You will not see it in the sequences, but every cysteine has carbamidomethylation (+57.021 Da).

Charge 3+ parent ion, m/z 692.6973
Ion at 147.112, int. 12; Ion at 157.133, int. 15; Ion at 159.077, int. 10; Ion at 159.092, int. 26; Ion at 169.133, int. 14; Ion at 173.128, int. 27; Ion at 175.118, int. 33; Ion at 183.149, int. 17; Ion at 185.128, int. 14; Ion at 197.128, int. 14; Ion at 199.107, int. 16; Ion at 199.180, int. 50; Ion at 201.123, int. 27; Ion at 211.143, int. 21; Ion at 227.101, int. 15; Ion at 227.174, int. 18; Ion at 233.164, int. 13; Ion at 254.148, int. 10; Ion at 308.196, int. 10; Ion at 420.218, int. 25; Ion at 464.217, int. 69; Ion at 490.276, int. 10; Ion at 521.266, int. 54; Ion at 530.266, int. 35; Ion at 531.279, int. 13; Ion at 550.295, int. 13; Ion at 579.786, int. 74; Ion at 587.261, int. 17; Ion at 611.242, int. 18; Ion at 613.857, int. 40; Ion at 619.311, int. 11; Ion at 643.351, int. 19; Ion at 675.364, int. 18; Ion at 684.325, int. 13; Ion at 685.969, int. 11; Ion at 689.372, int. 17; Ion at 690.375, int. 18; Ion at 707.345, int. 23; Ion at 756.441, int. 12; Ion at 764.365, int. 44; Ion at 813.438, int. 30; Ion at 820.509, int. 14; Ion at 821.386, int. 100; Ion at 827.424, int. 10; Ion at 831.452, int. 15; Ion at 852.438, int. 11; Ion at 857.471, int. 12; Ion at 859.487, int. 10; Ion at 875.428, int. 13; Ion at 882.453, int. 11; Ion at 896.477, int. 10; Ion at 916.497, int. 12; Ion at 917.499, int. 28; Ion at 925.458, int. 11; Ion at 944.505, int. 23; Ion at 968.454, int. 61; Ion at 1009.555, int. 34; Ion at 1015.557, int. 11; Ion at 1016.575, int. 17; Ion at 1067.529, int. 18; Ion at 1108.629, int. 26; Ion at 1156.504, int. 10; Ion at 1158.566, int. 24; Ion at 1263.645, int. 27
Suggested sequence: LIDQ[Deamidated]DKVPVVFGGWTSASR
Probability correct: 95%
PTMs: deamidation on Q4; Elemental formula: C94H146N24O29; Monoisotopic mass: 2075.0688 Da; Bond coverage: 10 of 18; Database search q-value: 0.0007; Observed mass: 2075.070 Da; Order not shown by the fragments: D3-V7, P8-V9, S16-S18
Annotation: 175.118 is y1 +R, 420.218 is y4 +SAS, 521.266 is y5 +T, 707.345 is y6 +W, 764.365 is y7 +G, 821.386 is y8 +G, 968.454 is y9 +F, 1067.529 is y10 +V, 1263.645 is y12 +PV, 925.458 is y17²⁺, 227.174 is b2 +LI, 813.438 is b7, 1009.555 is b9 +PV, 1108.629 is b10 +V, 199.180 is a2, 159.092 is Imm-W

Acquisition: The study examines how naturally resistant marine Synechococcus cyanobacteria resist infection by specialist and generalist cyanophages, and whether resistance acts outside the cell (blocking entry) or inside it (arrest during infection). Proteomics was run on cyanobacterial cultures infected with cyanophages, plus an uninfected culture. The sample: organism: Synechococcus; treatment: cyanophage infection. Proteolytic enzyme: trypsin. These are HCD spectra acquired on Q Exactive.